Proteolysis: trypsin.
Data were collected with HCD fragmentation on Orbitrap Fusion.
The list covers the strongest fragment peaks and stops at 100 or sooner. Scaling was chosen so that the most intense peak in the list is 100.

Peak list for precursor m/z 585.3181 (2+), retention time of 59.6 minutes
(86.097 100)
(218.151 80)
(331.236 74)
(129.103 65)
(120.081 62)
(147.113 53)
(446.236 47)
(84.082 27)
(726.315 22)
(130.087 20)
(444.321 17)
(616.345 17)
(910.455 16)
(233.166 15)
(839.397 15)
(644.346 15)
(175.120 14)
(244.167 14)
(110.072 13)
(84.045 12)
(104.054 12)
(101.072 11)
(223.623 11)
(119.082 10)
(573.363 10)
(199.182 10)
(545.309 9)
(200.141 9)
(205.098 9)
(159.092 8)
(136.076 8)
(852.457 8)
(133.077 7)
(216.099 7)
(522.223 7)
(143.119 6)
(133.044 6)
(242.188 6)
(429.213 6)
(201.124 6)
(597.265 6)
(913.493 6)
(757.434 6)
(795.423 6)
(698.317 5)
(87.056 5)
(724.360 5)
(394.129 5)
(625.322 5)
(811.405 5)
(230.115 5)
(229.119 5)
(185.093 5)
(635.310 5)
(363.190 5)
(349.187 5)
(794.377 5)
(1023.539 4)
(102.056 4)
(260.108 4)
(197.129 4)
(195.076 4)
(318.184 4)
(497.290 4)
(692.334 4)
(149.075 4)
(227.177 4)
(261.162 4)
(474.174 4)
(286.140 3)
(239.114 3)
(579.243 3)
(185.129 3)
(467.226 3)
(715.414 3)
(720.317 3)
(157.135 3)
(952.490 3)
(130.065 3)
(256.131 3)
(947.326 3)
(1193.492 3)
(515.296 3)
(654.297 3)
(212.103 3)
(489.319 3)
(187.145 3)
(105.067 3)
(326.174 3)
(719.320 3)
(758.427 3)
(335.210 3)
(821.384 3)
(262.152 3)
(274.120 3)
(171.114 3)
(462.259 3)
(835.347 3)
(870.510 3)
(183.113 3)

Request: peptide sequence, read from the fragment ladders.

From precursor m/z 585.3181 and charge 2+, the neutral mass comes to 1168.622 Da.

Beginning at water plus a proton (19.018), read the y ions from the C-terminus:
y1 147.113: +128.095 = K
y2 218.151: +71.038 = A
y3 331.236: +113.085 = L/I
y4 444.321: +113.085 = L/I
y5 573.363: +129.042 = E
y6 724.360: +150.997 = C(+47.98)
y7 852.457: +128.097 = K
Difference between MH+ and the last y ion: 317.17 = unidentified residues

b series, N-terminal end first, starting from the mass of a proton (1.007):
b2 205.098: +204.091 = perhaps F + G (order unknown)
b3 318.184: +113.086 = L/I
b(n) 726.315: +408.131 = unidentified residues
b(n) 839.397: +113.082 = L/I
b(n) 952.490: +113.093 = L/I
How far from the last b ion to MH+ minus water? 199.13 = perhaps A + K (order unknown)

Sequence with mass gaps: <gap 204.091>LKC[+47.9847]ELLAK. Read L as L or I.

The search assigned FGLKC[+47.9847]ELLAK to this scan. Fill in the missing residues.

204.091 Da is FG, whose residues add up to 204.090.
Calculated mass 1168.616 Da; observed 1168.622 Da.

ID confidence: 90%
Annotated peaks:
imm L/I: 86.097
y2: 218.151
y3: 331.236
y1-H2O: 129.103
imm F: 120.081
y1: 147.113
imm K-NH3: 84.082
b6: 726.315
y1-NH3: 130.087
y4: 444.321
b7: 839.397
imm E-H2O: 84.045
y5: 573.363
int LL-CO: 199.182
y2-H2O: 200.141
b2: 205.098
y7: 852.457
int LKC[+47.9847]E: 522.223
int GL-CO: 143.119
int LK: 242.188
y2-NH3: 201.124
a6: 698.317
y6: 724.360
int C[+47.9847]EL: 394.129
a7: 811.405
imm E: 102.056
b3: 318.184
int LL: 227.177
int LA: 185.129
int LA-CO: 157.135
b8: 952.490
b7-H2O: 821.384
int GL: 171.114